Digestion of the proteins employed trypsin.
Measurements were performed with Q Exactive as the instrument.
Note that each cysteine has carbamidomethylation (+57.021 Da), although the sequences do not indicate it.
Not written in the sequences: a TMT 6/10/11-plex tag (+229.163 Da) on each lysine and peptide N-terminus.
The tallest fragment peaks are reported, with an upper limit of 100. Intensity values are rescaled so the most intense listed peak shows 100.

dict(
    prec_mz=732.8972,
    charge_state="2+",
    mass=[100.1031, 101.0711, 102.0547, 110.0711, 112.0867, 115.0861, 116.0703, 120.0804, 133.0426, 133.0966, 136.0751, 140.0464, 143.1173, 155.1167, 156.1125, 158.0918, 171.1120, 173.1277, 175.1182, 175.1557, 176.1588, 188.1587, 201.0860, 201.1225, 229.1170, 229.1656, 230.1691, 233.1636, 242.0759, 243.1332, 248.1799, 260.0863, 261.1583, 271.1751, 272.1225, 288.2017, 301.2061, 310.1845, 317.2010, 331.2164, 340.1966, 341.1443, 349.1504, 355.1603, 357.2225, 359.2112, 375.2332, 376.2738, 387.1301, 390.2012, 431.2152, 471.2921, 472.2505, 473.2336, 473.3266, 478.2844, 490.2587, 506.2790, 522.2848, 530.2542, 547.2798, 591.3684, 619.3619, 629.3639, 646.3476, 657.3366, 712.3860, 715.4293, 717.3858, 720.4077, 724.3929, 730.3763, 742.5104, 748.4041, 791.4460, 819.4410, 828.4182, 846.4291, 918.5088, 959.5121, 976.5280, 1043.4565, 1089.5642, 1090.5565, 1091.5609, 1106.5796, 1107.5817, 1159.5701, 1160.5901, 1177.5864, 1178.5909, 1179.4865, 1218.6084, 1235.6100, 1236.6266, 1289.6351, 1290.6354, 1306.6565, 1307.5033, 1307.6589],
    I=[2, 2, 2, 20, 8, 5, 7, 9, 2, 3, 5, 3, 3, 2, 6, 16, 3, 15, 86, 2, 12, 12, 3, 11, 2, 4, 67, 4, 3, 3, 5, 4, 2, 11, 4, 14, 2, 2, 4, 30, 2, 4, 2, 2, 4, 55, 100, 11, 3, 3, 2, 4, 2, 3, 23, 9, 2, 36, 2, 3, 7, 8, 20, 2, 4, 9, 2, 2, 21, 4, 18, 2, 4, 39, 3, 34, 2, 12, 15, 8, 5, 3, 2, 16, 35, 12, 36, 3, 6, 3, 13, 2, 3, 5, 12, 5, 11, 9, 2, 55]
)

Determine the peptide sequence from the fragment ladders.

At charge 2+, a precursor m/z of 732.8972 gives a neutral mass of 1463.780 Da.

y ladder as read from the C-terminus, with water plus a proton (19.018) as the base:
y1 175.1182: +156.1004 = R
y2 288.2017: +113.0835 = L/I
y3 375.2332: +87.0315 = S
y4 490.2587: +115.0255 = D
y5 547.2798: +57.0211 = G
y6 646.3476: +99.0678 = V
y7 717.3858: +71.0382 = A
y8 846.4291: +129.0433 = E
y9 959.5121: +113.0830 = L/I
y10 1106.5796: +147.0675 = F
Gap between the last y ion and the whole peptide (MH+): 358.21 = E with the terminal +229.16

b ions read from the N-terminal end; the starting point is a proton (1.007):
b1 359.2112: +358.2039 = E with the terminal +229.16
b2 506.2790: +147.0678 = F
b3 619.3619: +113.0829 = L/I
b4 748.4041: +129.0422 = E
b5 819.4410: +71.0369 = A
b6 918.5088: +99.0678 = V
b8 1090.5565: +172.0477 = a gap that fits D + G (order open)
b9 1177.5864: +87.0299 = S
Difference between MH+ less water and the last b ion: 269.19 = a gap that fits L/I + R (order open)

The match is the peptide EFIEAVGDSIR. Its calculated mass is 1463.782 Da. Caveat: nothing in these steps tells L from I.

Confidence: 0.99
Interpreted peaks:
y(1): 175.1182
y(2): 288.2017
y(3): 375.2332
y(4): 490.2587
y(5): 547.2798
y(6): 646.3476
y(7): 717.3858
y(8): 846.4291
y(9): 959.5121
y(10): 1106.5796
b(1): 359.2112
b(2): 506.2790
b(3): 619.3619
b(4): 748.4041
b(5): 819.4410
b(6): 918.5088
b(8): 1090.5565
b(9): 1177.5864
y(1)-NH3: 158.0918
y(2)-NH3: 271.1751
y(3)-H2O: 357.2225
y(4)-H2O: 472.2505
y(4)-NH3: 473.2336
y(5)-NH3: 530.2542
y(8)-H2O: 828.4182
b(9)-H2O: 1159.5701
a(1): 331.2164
a(2): 478.2844
a(3): 591.3684
a(4): 720.4077
a(5): 791.4460
int. AV-CO: 143.1173
int. AV: 171.1120
int. SI-CO: 173.1277
int. EA: 201.0860
int. SI: 201.1225
int. FI-CO: 233.1636
int. GDS-H2O: 242.0759
int. IE: 243.1332
int. GDS: 260.0863
int. FI: 261.1583
int. VGD: 272.1225
int. FIE: 390.2012
E immonium: 102.0547
R-NH3 immonium: 112.0867
F immonium: 120.0804
intact tag: 230.1691